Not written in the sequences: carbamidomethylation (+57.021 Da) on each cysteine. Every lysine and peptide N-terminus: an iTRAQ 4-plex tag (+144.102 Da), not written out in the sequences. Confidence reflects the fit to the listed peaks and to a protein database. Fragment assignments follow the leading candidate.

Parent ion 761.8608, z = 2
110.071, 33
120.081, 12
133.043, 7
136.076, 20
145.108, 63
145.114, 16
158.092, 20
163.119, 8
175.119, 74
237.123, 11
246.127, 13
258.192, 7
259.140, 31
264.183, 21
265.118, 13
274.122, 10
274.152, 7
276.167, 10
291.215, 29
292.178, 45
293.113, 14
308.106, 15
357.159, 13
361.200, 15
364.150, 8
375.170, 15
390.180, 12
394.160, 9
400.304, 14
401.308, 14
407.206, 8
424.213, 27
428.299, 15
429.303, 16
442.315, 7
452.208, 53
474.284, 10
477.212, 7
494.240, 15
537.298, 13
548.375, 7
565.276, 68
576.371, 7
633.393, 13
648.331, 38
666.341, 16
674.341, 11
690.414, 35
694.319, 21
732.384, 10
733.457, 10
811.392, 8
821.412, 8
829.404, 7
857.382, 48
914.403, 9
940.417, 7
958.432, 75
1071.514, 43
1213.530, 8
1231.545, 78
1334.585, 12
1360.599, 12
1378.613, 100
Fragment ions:
175.12	y_1
276.17	y_2
407.21	y_3
494.24	y_4
565.28	y_5
694.32	y_6
857.38	y_7
1071.51	y_9
1231.55	y_10
292.18	b_1
452.21	b_2
666.34	b_4
829.40	b_5
158.09	y_1-NH3
259.14	y_2-NH3
390.18	y_3-NH3
477.21	y_4-NH3
1213.53	y_10-H2O
648.33	b_4-H2O
811.39	b_5-H2O
264.18	a_1
424.21	a_2
537.30	a_3
237.12	int. TY-CO
246.13	int. CL-CO
265.12	int. TY
274.12	int. CL
293.11	int. YE
357.16	int. CLT-H2O
364.15	int. YEA
375.17	int. CLT
394.16	int. TYE
120.08	Imm-F
133.04	Imm-C(cam)
136.08	Imm-Y
145.11	tag ion
ID: FCLTYEASMTR [near certain]
Theoretical neutral mass: 1521.7078 Da
Share of listed intensity explained: 63%
Backbone bonds with an ion: 9 of 10
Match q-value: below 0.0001

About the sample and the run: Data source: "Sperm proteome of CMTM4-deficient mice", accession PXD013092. Taxonomy: Mus musculus. The sample: material: sperm; itraq mix: Cmtm4 knockout and wild type. Digestion was done with trypsin. MS/MS acquired on Q Exactive.